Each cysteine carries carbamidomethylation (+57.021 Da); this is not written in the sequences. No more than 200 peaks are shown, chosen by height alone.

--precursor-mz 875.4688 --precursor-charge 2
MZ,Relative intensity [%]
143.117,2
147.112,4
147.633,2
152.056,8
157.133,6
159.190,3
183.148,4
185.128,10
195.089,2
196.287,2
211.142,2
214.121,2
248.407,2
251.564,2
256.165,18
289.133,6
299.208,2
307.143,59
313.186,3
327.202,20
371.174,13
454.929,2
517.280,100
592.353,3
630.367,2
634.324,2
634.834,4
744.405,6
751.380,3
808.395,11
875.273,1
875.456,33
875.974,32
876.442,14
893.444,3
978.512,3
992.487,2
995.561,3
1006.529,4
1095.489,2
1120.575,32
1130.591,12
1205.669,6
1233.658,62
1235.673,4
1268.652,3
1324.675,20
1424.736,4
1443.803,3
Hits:
1. AIAAVGHGDTIGGIPICK, probability 0.99
Molecular formula: C76H128N22O23S
Calculated monoisotopic mass: 1748.9243 Da
Mass error: -0.7 ppm
Intensity explained: 73%
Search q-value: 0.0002
Source protein: C3H1-type domain-containing protein (CELE_Y53G8AR.9, Q9N3F7)
Protein's organism: Caenorhabditis elegans
Neutral mass: 1748.923 Da
Peak assignments: 517.280 is y4, 1233.658 is b14, 307.143 is y2, 1120.575 is b13, 1324.675 is y13, 327.202 is b4, 256.165 is b3, 371.174 is internal PIC, 1130.591 is y11, 185.128 is b2, 289.133 is y2-H2O, 1205.669 is a14, 157.133 is a2, 744.405 is y7, 1006.529 is b11, 147.112 is y1, 183.148 is internal IP-CO, 1443.803 is b16, 893.444 is b10, 630.367 is y5, 634.324 is y12^2, 195.089 is internal GH, 299.208 is a4, 211.142 is internal IP

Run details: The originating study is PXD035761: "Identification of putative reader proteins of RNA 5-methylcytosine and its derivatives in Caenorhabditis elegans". The sample was taken from Caenorhabditis elegans. Recorded for this sample: material: whole worm lysate, RNA bait pulldown; time: gravid adult; medium: NGM plates with E. coli HB101. Proteins were cut into peptides with trypsin. Which instrument? Q Exactive. Multiply charged fragments may be listed at their singly charged m/z, since the data were charge-deconvoluted.